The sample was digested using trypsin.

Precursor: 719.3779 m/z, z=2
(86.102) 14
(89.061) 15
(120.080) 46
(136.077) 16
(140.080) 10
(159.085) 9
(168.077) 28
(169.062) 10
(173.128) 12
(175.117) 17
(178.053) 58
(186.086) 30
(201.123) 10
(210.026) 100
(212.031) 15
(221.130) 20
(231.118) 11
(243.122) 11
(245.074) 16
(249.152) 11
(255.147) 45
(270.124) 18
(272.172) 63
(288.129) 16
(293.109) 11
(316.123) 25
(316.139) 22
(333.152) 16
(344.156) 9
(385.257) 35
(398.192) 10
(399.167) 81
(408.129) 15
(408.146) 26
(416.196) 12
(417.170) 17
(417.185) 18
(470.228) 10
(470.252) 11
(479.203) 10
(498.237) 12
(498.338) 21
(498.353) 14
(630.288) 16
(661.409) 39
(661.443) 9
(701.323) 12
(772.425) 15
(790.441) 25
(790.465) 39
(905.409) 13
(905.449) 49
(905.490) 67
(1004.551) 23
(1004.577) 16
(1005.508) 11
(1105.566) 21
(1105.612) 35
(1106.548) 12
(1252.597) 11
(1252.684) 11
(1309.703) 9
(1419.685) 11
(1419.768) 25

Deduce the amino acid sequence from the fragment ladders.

The precursor ion at m/z 719.3779 carries charge 2+, so its neutral mass is 1436.741 Da.

Starting from water plus a proton (19.018), the y series reads from the C-terminus:
y1 175.117: +156.099 = R
y2 272.172: +97.055 = P
y3 385.257: +113.085 = L/I
y4 498.338: +113.081 = L/I
y5 661.409: +163.071 = Y
y6 790.441: +129.032 = E
y8 1004.551: +214.110 = a mass that would fit D + V
y10 1252.684: +248.133 = a mass that would fit F + T
y11 1309.703: +57.019 = G
Step from the final y ion to the whole peptide (MH+): 128.05 = Q

b series | from N-terminus | start H+ (1.007):
b2 186.086: +185.079 = a mass that would fit A + N, or G + Q
b3 333.152: +147.066 = F

Between the cleavages of b 333.152 and y 1004.551, by the precursor mass: 101.05 = T

These steps get as far as QGFT[214.110 Da]EYLLPR, leaving the gaps open. L is written for L/I.

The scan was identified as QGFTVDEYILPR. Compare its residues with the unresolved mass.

- VD: calculated 214.095, observed 214.110
Whole peptide: calculated 1436.730 Da, measured 1436.741.

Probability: 99%
Explained peaks:
mz,ion
905.490,y7
272.172,y2
120.080,imm(F)
255.147,y2-NH3
661.409,y5
385.257,y3
186.086,b2
168.077,b2-H2O
408.146,int. DEY
316.123,b3-NH3
790.441,y6
1004.551,y8
1105.566,y9
498.338,y4
175.117,y1
417.170,b4-NH3
630.288,b6-H2O
245.074,int. DE
136.077,imm(Y)
333.152,b3
772.425,y6-H2O
416.196,b4-H2O
173.128,int. TV-CO
1252.684,y10
293.109,int. EY
169.062,b2-NH3
201.123,int. TV
1309.703,y11